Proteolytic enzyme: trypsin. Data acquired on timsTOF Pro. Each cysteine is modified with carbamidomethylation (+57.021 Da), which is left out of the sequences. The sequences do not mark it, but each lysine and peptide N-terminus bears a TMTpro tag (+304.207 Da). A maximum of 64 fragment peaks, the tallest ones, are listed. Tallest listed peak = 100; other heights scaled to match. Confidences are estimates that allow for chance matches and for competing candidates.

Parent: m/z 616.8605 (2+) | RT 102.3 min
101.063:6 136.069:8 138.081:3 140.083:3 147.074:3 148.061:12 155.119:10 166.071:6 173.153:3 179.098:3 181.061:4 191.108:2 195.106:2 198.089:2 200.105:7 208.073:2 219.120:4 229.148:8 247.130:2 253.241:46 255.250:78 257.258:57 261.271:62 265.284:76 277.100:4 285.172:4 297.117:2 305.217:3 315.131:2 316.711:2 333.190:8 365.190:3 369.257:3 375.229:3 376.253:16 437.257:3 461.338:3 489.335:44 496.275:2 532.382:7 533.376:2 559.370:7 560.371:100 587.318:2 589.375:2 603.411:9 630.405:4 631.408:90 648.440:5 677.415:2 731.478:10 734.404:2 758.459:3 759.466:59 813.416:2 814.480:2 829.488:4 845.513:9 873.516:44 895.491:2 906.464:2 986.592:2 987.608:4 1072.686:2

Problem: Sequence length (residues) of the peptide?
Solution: The peptide is 9 residues long.

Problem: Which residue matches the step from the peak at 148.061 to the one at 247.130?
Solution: gap=99.069; residue=valine (V); residue mass=99.068

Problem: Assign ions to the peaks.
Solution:
* 148.061 = y1
* 247.130 = y2
* 376.253 = b1
* 489.335 = b2
* 560.371 = b3
* 631.408 = b4
* 759.466 = b5
* 873.516 = b6
* 986.592 = b7
* 461.338 = a2
* 532.382 = a3
* 603.411 = a4
* 845.513 = a6

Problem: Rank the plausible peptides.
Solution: ALAAQNIVE
Est. probability: 0.99

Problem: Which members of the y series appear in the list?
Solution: y1 and y2.

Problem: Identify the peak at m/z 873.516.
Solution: The peak at m/z 873.516 belongs to b6, i.e. the first 6 residues (ALAAQN), charge 1+.

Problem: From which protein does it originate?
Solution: UDP-N-acetylhexosamine pyrophosphorylase (Uap1, A0A9J7G2E2), residues 274 to 282.